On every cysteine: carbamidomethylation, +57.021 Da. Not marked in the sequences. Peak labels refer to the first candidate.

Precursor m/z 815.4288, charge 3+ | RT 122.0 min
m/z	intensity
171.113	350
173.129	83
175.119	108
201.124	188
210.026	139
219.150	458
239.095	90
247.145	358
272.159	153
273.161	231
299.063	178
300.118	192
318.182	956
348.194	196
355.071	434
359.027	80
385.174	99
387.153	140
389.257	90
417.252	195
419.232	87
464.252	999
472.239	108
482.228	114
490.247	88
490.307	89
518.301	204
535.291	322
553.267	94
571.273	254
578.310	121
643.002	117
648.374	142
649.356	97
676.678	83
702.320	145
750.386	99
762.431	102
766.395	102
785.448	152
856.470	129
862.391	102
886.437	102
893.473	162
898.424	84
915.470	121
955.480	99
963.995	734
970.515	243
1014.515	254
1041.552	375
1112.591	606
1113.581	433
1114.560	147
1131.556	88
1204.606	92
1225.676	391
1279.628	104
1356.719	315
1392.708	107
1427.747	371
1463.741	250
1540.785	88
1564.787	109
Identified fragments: [(464.252, "y4"), (318.182, "b3"), (963.995, "y19++"), (1112.591, "y11"), (219.150, "internal FV-CO"), (1225.676, "y12"), (1041.552, "y10"), (1427.747, "y14"), (247.145, "internal FV"), (171.113, "b2"), (535.291, "y5"), (1356.719, "y13"), (571.273, "internal PSDSLA"), (1014.515, "y20++"), (970.515, "y9"), (518.301, "b5"), (348.194, "internal FVT"), (417.252, "b4"), (300.118, "internal PSD"), (201.124, "internal VT"), (272.159, "internal SLA"), (648.374, "y6"), (387.153, "internal PSDS"), (856.470, "y8"), (915.470, "y18++"), (886.437, "b9-H2O"), (389.257, "a4"), (490.307, "a5"), (173.129, "internal VT-CO")]
Ranking:
1. GIFVTPSDSLAMLAANAHLAPGYK	99%
Modified residues: none | Elemental formula: C111H174N28O32S | Calculated mass: 2443.2570 Da | Precursor error: +3.1 ppm | Explained intensity: 66% | Bonds covered: 15 of 23 | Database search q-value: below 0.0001 | Precursor neutral mass: 2443.265 Da

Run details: Proteolysis was carried out with trypsin. The instrument was Q Exactive.